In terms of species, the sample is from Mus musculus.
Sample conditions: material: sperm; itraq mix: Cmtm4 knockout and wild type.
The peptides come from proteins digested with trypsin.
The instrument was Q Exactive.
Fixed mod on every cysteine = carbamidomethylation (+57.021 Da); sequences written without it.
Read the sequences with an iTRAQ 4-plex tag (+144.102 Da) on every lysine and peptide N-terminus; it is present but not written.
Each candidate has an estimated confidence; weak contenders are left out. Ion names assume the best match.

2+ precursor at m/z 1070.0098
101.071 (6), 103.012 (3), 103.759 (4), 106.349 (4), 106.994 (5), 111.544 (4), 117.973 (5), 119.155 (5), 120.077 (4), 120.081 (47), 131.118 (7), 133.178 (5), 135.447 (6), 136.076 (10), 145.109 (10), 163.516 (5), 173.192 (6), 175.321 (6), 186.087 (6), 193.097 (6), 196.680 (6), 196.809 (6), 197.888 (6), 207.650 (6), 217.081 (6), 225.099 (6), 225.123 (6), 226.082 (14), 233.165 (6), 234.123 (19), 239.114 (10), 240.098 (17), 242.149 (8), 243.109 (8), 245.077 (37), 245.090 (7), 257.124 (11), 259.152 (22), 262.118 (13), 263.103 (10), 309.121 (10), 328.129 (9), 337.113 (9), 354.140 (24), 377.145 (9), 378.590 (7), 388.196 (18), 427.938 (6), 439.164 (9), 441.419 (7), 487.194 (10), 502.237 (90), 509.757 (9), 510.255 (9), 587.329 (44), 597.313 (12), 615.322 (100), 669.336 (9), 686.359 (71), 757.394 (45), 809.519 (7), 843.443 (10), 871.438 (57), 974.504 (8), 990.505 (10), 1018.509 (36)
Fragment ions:
b(1) +N 259.152
b(2) +E 388.196
b(3) +N 502.237
b(4) +L 615.322
b(5) +A 686.359
b(6) +A 757.394
b(7) +N 871.438
b(8) +F 1018.509
y(2)-H2O 245.077
b(4)-H2O 597.313
b(5)-NH3 669.336
a(4) 587.329
a(7) 843.443
internal-AN 186.087
internal-NF-CO 234.123
internal-LQ 242.149
internal-QN 243.109
internal-QQ 257.124
internal-NF 262.118
internal-FD 263.103
internal-NFD 377.145
imm. Q 101.071
imm. F 120.081
cleaved tag 145.109
Proposed peptide: NENLAANFLLQQNFDED
How sure: confident
Could also be: none
Formula: C90[13C]3H139N24[15N]O33
Monoisotopic mass: 2138.0038 Da
Cleavages seen: 8 of 16
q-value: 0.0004
Source protein: UV excision repair protein RAD23 homolog B (Rad23b, P54728)